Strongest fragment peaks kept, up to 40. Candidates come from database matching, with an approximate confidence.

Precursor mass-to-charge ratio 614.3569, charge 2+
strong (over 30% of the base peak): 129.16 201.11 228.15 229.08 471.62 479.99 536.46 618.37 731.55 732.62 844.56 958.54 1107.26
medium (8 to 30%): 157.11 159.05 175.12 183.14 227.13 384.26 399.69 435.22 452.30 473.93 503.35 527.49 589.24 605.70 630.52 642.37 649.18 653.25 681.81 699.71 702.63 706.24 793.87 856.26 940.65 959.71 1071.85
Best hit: GVLNILDEAKR, secure
Modifications: none; Elemental formula: C53H94N16O17; Error: +0.8 ppm; Intensity explained: 54%; Bond coverage: 7 of 10; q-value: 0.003; Source protein: Maltokinase (treS, A0A1S1P8L9); Species: Methylorubrum extorquens; Neutral mass: 1226.699 Da
Annotated peaks: 175.12 [y1] | 503.35 [y4] | 618.37 [y5] | 731.55 [y6] | 844.56 [y7] | 958.54 [y8] | 479.99 [y8(2+)] | 1071.85 [y9] | 536.46 [y9(2+)] | 157.11 [b2] | 384.26 [b4] | 940.65 [y8-H2O] | 129.16 [a2] | 527.49 [b10(2+) or y9-H2O(2+)] | 605.70 [parent-H2O(2+)] | 732.62 [y6 iso1] | 959.71 [y8 iso1]

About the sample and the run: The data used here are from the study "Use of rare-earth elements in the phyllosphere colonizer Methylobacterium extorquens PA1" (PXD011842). Source species: Methylorubrum extorquens PA1. Sample conditions: strain: PA1; material: bacterial cells. Peptides were produced with trypsin as the protease. Fragment spectra were generated by HCD and measured on Orbitrap Fusion. MS2 resolution: low (0.5 m/z tolerance).